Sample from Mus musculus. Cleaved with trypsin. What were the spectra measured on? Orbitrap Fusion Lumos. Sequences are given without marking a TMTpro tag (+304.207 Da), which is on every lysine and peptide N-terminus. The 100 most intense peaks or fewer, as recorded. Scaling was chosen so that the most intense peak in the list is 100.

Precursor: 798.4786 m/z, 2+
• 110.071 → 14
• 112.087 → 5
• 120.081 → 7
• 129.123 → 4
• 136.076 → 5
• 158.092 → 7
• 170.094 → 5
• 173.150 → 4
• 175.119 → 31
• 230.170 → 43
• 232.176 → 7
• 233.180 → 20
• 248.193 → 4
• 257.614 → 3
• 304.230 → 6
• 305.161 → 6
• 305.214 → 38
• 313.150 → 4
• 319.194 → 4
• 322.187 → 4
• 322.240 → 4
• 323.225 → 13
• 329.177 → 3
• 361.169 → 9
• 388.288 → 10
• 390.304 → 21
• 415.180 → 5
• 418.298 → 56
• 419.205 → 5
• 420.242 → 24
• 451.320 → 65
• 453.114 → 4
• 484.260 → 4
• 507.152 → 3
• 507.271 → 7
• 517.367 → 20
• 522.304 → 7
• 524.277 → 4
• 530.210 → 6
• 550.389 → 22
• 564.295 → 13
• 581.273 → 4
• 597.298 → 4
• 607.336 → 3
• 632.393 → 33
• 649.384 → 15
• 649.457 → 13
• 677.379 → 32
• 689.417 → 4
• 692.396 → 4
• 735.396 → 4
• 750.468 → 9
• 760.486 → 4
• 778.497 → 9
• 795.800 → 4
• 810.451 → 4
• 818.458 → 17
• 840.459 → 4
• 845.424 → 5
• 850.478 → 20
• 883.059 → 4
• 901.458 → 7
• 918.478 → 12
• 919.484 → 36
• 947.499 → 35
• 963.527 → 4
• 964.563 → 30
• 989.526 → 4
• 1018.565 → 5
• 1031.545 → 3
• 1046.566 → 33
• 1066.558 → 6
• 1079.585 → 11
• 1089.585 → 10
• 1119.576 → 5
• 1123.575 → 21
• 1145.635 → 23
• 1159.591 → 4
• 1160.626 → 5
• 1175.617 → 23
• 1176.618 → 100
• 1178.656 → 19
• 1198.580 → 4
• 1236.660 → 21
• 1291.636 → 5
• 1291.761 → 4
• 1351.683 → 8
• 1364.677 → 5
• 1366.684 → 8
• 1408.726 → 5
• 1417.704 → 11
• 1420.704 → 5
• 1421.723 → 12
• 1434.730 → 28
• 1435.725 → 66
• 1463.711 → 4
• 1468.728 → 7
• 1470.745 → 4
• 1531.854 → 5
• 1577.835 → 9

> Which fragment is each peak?
y1 +K 451.320 | y2 +V 550.389 | y3 +V 649.457 | y4 +E 778.497 | y6 +GE 964.563 | y7 +D 1079.585 | y8 +V 1178.656 | b1 +I 418.298 | b2 +V 517.367 | b3 +D 632.393 | b4 +G 689.417 | b5 +E 818.458 | b6 +E 947.499 | b7 +V 1046.566 | b8 +V 1145.635 | y4-H2O 760.486 | a1 390.304 | GEEV internal 415.180 | cleaved tag 305.214

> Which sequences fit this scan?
{"IVDGEEVVK": "99%"}

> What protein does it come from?
Dedicator of cytokinesis protein 2 (Dock2, Q8C3J5), residues 639 to 647.